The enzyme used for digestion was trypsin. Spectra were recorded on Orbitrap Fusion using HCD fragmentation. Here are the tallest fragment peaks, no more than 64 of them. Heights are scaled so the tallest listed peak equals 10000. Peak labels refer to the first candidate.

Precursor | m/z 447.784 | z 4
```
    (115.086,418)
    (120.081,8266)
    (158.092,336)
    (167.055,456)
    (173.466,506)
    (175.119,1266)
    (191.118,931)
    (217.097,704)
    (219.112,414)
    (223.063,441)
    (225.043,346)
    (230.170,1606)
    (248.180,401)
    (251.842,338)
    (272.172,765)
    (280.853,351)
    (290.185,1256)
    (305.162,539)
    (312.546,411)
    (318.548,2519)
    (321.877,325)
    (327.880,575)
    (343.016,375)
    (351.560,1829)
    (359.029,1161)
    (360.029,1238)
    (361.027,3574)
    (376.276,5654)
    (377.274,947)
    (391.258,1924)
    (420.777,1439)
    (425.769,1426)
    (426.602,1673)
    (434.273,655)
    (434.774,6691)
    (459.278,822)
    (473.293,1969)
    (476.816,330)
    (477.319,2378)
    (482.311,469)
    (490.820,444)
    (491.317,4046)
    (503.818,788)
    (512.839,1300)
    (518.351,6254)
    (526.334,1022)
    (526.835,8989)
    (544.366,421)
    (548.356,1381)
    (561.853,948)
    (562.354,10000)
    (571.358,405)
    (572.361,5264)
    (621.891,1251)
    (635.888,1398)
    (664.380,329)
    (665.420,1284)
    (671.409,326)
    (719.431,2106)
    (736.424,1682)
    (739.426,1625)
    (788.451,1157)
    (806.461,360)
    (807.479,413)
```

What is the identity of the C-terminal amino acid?
Lysine, K.

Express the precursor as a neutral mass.
1787.107 Da. Working: subtract the proton mass 1.00728 from the m/z, then multiply by 4.

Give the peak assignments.
120.08 Imm-F, 191.12 int(AF-CO), 219.11 int(AF), 230.17 intact tag, 290.19 b4 3+, 327.88 b5 3+, 351.56 b6 3+, 376.28 y1, 391.26 b3 2+, 425.77 b4-H2O 2+, 434.77 b4 2+, 482.31 b5-H2O 2+, 491.32 b5 2+, 518.35 y3, 526.84 b6 2+, 562.35 b7 2+, 635.89 b8 2+, 665.42 y4, 671.41 b9 2+, 719.43 y5-NH3

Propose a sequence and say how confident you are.
[TMT6plex]-K[TMT6plex]GHSIAAFAAK[TMT6plex]
Assignment confidence: very high
Competing matches: none found